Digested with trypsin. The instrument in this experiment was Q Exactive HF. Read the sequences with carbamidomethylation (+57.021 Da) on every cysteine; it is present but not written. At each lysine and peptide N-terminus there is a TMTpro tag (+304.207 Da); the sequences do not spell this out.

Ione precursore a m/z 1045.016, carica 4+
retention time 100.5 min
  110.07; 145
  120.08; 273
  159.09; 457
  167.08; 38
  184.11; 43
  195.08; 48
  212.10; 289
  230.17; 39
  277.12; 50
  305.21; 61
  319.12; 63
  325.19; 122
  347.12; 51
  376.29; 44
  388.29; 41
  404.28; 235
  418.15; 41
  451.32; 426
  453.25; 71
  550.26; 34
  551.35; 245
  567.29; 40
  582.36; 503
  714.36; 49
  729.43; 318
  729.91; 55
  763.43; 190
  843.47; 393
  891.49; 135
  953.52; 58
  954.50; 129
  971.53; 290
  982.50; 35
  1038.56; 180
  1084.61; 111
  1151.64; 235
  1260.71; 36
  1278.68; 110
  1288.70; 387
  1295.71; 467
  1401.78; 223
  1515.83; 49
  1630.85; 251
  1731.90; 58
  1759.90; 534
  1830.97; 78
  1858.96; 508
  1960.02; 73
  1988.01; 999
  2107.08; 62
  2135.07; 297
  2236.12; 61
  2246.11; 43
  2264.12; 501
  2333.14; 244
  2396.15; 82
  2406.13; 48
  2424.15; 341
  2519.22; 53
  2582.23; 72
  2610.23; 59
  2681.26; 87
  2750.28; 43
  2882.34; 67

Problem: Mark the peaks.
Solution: 451.32: y(1); 582.36: y(2); 729.43: y(3); 843.47: y(4); 971.53: y(5); 1084.61: y(6); 1295.71: y(8); 404.28: b(1); 551.35: b(2); 763.43: b(4); 891.49: b(5); 1038.56: b(6); 1151.64: b(7); 1288.70: b(8); 1401.78: b(9); 729.91: b(10)^2; 1515.83: b(11); 1630.85: b(12); 1759.90: b(13); 1858.96: b(14); 1988.01: b(15); 2135.07: b(16); 2264.12: b(17); 2424.15: b(18); 2610.23: b(19); 2681.26: b(20); 2882.34: b(22); 954.50: y(5)-NH3; 1278.68: y(8)-NH3; 2246.11: b(17)-H2O; 2406.13: b(18)-H2O; 2750.28: b(21)-H2O; 376.29: a(1); 1260.71: a(8); 1731.90: a(13); 1830.97: a(14); 1960.02: a(15); 2107.08: a(16); 2236.12: a(17); 2396.15: a(18); 2582.23: a(19); 184.11: int(NP-CO); 212.10: int(NP); 277.12: int(EF); 319.12: int(CW-CO); 325.19: int(PNI); 347.12: int(CW); 418.15: int(CWA); 453.25: int(PNIQ); 567.29: int(PNIQN); 714.36: int(PNIQNF); 110.07: imm(H); 120.08: imm(F); 159.09: imm(W); 305.21: cleaved tag

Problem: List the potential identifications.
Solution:
#1 VFPDQFIHLGGDEVEFECWASNPNIQNFMK (99%)

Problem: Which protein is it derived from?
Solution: Beta-hexosaminidase subunit beta (Hexb, Q6AXR4), residues 321 to 350.

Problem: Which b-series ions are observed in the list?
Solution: b1, b2, b4, b5, b6, b7, b8, b9, b10, b11, b12, b13, b14, b15, b16, b17, b18, b19, b20 and b22.